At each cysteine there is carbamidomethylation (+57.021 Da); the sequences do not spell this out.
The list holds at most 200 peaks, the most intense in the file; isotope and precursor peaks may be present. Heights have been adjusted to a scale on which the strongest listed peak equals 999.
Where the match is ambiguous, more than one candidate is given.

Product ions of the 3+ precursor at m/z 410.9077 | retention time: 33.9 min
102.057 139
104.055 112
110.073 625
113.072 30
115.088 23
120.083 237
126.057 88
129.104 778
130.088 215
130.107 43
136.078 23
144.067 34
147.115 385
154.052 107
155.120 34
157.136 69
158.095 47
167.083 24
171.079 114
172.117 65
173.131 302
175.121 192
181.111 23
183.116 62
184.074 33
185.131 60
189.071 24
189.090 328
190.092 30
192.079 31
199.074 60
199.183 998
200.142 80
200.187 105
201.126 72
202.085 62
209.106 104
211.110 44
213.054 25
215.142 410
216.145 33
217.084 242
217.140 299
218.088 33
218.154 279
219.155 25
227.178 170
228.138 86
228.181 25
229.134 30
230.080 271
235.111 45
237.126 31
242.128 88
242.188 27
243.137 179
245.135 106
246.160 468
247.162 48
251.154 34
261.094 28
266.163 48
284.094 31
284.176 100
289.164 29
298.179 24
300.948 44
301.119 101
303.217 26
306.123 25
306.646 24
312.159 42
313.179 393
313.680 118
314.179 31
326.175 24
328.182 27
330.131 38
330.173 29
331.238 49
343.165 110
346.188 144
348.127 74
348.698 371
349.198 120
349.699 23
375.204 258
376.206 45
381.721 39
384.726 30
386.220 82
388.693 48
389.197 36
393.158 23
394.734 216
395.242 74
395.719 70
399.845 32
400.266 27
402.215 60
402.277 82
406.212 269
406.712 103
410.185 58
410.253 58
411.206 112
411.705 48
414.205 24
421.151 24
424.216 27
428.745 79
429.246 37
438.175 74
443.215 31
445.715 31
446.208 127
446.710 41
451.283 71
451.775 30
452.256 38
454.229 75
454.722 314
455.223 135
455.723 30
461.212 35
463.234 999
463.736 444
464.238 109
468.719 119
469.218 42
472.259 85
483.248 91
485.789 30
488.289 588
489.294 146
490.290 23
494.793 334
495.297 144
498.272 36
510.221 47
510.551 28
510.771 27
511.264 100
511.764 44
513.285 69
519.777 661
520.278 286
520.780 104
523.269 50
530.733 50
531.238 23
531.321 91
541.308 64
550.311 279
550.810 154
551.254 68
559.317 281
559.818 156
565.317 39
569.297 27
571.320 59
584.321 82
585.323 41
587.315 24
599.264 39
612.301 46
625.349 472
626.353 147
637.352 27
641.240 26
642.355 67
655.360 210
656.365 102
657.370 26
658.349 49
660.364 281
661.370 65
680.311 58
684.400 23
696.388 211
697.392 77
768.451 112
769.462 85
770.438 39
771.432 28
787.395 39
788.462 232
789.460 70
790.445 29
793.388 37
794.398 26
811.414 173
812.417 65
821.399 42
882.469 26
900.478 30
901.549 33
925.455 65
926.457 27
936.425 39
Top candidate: IESLKEEALAK
Confidence in the match: 0.99
Molecular formula: C54H95N13O19
Calculated monoisotopic mass: 1229.6867 Da
Protein's organism: Carnobacterium divergens
Fragment ions:
mz,ion
147.115,y1
218.154,y2
331.238,y3
402.277,y4
531.321,y5
266.163,y5^2+
660.364,y6
788.462,y7
394.734,y7^2+
901.549,y8
494.793,y9^2+
559.317,y10^2+
243.137,b2
330.173,b3
900.478,b8
129.104,y1-H2O
130.088,y1-NH3
200.142,y2-H2O
201.126,y2-NH3
642.355,y6-H2O
386.220,y7-NH3^2+
485.789,y9-H2O^2+
550.311,y10-H2O^2+
312.159,b3-H2O
882.469,b8-H2O
215.142,a2
330.131,EEA internal
102.057,imm. E
130.107,y1-H2O isotope
216.145,a2 isotope
219.155,y2 isotope
495.297,y9^2+ isotope
550.810,y10-H2O^2+ isotope
559.818,y10^2+ isotope
661.370,y6 isotope
789.460,y7 isotope
Further peaks fit a co-eluting peptide: SEMIIAATQHK [z=3] - b2 217.084, y2 284.176, b3 348.127, b4 461.212, y4 513.285, y5 584.321, y6 655.360, y7 768.451

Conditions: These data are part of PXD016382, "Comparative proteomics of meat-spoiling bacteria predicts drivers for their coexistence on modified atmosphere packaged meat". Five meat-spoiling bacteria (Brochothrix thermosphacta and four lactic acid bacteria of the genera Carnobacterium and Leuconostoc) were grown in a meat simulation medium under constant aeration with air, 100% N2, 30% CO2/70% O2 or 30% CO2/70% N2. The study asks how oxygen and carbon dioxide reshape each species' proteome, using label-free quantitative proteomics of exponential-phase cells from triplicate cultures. Sample details: material: bacterial cells; medium: meat simulation medium; time: exponential growth phase. The protein sample was treated with trypsin for digestion. Acquired on Q Exactive HF-X with HCD.